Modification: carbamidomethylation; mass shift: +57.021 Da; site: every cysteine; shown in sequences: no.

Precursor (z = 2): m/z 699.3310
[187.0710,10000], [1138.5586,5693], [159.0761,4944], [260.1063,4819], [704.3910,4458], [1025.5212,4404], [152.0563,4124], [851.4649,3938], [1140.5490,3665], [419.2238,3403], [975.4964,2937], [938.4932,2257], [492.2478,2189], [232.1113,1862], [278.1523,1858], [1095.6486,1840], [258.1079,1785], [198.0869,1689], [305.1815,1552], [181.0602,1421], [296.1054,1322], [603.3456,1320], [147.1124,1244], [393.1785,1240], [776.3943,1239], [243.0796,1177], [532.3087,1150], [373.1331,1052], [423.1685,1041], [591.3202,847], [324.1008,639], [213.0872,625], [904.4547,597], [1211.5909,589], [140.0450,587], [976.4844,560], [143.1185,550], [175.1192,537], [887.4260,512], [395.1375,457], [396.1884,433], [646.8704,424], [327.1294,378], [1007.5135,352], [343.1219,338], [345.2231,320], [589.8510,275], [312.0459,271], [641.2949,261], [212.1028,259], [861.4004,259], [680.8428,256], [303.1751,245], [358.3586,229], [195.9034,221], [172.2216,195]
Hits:
  DAADSSFTAINTGK, very high
Mods: none
Share of listed intensity explained: 51%
Cleavages seen: 11 of 13
Source protein: Mediator of RNA polymerase II transcription subunit 1.1 (sop-3, Q9N4G4)
Protein's organism: Caenorhabditis elegans
Precursor neutral mass: 1396.647 Da
Explained peaks:
* 147.1124 = y1
* 159.0761 = a2
* 187.0710 = b2
* 258.1079 = b3
* 305.1815 = y3
* 373.1331 = b4
* 419.2238 = y4
* 532.3087 = y5
* 603.3456 = y6
* 704.3910 = y7
* 851.4649 = y8
* 938.4932 = y9
* 1007.5135 = y10-18
* 1025.5212 = y10
* 1140.5490 = y11
* 1211.5909 = y12

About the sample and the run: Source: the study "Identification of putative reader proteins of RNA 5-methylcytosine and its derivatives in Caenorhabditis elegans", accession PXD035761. Taxon: Caenorhabditis elegans. The protease used was trypsin. The spectra were recorded on Q Exactive. Multiply charged fragments may be listed at their singly charged m/z, since the data were charge-deconvoluted.